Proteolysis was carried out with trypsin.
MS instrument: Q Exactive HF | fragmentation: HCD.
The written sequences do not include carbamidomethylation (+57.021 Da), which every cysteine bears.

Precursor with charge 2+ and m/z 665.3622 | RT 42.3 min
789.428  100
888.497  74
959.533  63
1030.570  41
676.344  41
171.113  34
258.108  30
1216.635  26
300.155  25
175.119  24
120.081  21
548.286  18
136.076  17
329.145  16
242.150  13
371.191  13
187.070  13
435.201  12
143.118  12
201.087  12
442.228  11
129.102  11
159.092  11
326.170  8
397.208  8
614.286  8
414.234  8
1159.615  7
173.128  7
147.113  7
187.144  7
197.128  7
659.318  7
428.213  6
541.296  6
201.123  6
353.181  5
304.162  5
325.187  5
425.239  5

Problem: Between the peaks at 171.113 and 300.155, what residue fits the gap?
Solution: The distance between the peaks is 129.042, which fits the residue mass of glutamate (E), 129.043.

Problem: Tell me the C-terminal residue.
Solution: R = arginine.

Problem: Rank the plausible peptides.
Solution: LGEAAVLQIMER - 0.99

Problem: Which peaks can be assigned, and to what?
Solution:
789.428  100 y6
888.497  74 y7
959.533  63 y8
1030.570  41 y9
676.344  41 y5
171.113  34 b2
258.108  30 int(GEA)
1216.635  26 y11
300.155  25 b3
175.119  24 y1
120.081  21 unknown
548.286  18 y4
136.076  17 unknown
329.145  16 int(GEAA)
242.150  13 int(LQ)
371.191  13 b4
187.070  13 int(GE)
435.201  12 y3
143.118  12 a2
201.087  12 int(EA)
442.228  11 b5
129.102  11 unknown
159.092  11 unknown
326.170  8 unknown
397.208  8 unknown
614.286  8 unknown
414.234  8 a5
1159.615  7 y10
173.128  7 unknown
147.113  7 unknown
187.144  7 unknown
197.128  7 unknown
659.318  7 y5-NH3
428.213  6 unknown
541.296  6 b6
201.123  6 unknown
353.181  5 b4-H2O
304.162  5 y2
325.187  5 unknown
425.239  5 unknown

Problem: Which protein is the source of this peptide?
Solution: Acid sphingomyelinase-like phosphodiesterase (A0A480YIE4), residues 119 to 130; number of other genes with the same peptide: 18.

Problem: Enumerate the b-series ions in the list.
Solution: b2, b3, b4, b5 and b6.

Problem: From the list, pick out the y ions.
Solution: y1, y2, y3, y4, y5, y6, y7, y8, y9, y10 and y11.

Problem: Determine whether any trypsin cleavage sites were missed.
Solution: Zero.